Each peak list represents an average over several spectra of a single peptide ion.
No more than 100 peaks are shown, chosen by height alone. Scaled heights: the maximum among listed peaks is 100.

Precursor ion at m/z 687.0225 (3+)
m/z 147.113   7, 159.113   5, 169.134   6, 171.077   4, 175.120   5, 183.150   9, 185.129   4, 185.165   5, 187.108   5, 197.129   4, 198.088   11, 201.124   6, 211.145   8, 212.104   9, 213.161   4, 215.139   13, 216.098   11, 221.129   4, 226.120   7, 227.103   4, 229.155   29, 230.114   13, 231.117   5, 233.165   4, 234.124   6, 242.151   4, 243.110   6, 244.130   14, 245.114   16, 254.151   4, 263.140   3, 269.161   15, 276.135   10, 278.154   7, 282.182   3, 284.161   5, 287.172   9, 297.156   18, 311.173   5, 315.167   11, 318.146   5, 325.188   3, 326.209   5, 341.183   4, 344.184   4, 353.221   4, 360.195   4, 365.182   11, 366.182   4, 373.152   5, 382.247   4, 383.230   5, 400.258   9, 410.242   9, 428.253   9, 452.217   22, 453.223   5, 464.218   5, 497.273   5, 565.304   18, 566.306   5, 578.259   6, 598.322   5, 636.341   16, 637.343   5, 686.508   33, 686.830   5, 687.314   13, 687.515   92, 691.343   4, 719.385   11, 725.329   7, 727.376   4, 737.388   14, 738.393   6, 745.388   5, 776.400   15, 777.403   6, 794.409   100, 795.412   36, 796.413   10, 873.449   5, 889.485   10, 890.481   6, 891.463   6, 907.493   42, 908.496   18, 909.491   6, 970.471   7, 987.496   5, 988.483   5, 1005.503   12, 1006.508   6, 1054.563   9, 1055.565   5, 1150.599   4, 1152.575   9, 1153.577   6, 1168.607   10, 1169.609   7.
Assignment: AGSVLSTFQNFLGTALSSMK
Match confidence: 0.99
PTMs: none
Molecular formula: C91H147N23O29S
Bond coverage: 14 of 19
Assigned peaks: 147.113 -> y_1 | 159.113 -> int SV-CO | 185.129 -> int AL | 185.165 -> int VL-CO | 187.108 -> int SV | 198.088 -> b_3-H2O | 201.124 -> int LS | 212.104 -> int GTA-H2O | 213.161 -> int VL | 216.098 -> b_3 | 226.120 -> int GSV-H2O | 230.114 -> int GTA | 231.117 -> int GTA isotope | 243.110 -> int QN | 244.130 -> int GSV | 276.135 -> int FQ | 278.154 -> y_2 | 287.172 -> a_4 | 297.156 -> b_4-H2O | 315.167 -> b_4 | 360.195 -> y_7-H2O++ | 365.182 -> y_3 | 366.182 -> y_3 isotope | 400.258 -> a_5 | 410.242 -> b_5-H2O | 428.253 -> b_5 | 452.217 -> y_4 | 453.223 -> y_4 isotope | 464.218 -> int STFQ | 497.273 -> b_6-H2O | 565.304 -> y_5 | 566.306 -> y_5 isotope | 598.322 -> b_7-H2O | 636.341 -> y_6 | 637.343 -> y_6 isotope | 719.385 -> y_7-H2O | 737.388 -> y_7 | 738.393 -> y_7 isotope | 745.388 -> b_8-H2O | 776.400 -> y_8-H2O | 777.403 -> y_8-H2O isotope | 794.409 -> y_8 | 795.412 -> y_8 isotope | 796.413 -> y_8 2nd isotope | 873.449 -> b_9-H2O | 889.485 -> y_9-H2O | 890.481 -> y_9-H2O isotope | 891.463 -> b_9 | 907.493 -> y_9 | 908.496 -> y_9 isotope | 909.491 -> y_9 2nd isotope | 987.496 -> b_10-H2O | 988.483 -> b_10-NH3 | 1005.503 -> b_10 | 1006.508 -> b_10 isotope | 1054.563 -> y_10 | 1055.565 -> y_10 isotope | 1150.599 -> y_11-H2O | 1152.575 -> b_11 | 1153.577 -> b_11 isotope | 1168.607 -> y_11 | 1169.609 -> y_11 isotope

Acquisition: Species of origin: Escherichia coli. For these spectra the fragmentation method was HCD.